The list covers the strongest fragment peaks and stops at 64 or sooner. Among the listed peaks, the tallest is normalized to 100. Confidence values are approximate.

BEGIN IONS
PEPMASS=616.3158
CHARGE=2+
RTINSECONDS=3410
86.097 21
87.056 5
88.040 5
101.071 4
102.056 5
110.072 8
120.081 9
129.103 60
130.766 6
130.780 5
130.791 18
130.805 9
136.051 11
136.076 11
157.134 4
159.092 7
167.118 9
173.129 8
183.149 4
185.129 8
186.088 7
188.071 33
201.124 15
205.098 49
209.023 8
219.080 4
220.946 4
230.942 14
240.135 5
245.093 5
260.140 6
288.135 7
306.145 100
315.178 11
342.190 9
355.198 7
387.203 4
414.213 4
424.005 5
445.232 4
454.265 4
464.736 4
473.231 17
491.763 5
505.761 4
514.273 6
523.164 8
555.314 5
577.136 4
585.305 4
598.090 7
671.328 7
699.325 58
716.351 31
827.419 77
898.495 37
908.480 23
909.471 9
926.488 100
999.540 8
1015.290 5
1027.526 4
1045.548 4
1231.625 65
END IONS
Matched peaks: 205.098: y1 +W | 306.145: y2 +T | 186.088: b2 +NA | 342.190: b3 +R | 473.231: b4 +M | 699.325: b6 +PE | 827.419: b7 +K | 414.213: b7(2+) | 926.488: b8 +V | 1027.526: b9 +T | 514.273: b9(2+) | 288.135: y2-18 | 387.203: y3-18 | 908.480: b8-18 | 909.471: b8-17 | 505.761: b9-17(2+) | 87.056: a1 | 445.232: a4 | 671.328: a6 | 898.495: a8 | 999.540: a9 | 1231.625: prec | 173.129: VT-28 internal | 201.124: VT internal | 355.198: PEK internal | 454.265: PEKV internal | 555.314: PEKVT internal | 102.056: imm(E) | 159.092: imm(W)
Candidate: NARMPEKVTW
Confidence: confident, 99%
Lower-ranked matches: none in contention
Mods: none; Formula: C54H86N16O15S; Calculated monoisotopic mass: 1230.6179 Da; Precursor mass error: -0.7 ppm; Bonds covered: 7 of 9; From protein: Large ribosomal subunit protein eL19 (RPL19, P84098); Measured neutral mass: 1230.617 Da; Order not fixed by the main ion series: N1-A2, P5-E6

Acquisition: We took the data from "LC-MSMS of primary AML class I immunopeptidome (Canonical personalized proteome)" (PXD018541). organism=Homo sapiens. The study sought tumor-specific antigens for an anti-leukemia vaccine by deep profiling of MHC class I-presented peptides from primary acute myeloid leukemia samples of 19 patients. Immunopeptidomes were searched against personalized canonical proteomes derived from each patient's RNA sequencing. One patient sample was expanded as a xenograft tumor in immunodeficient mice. Conditions of this sample: material: leukemic blasts; clinical group: acute myeloid leukemia; extract: MHC class I peptides. The samples were not digested with a protease. The instrument was Q Exactive HF.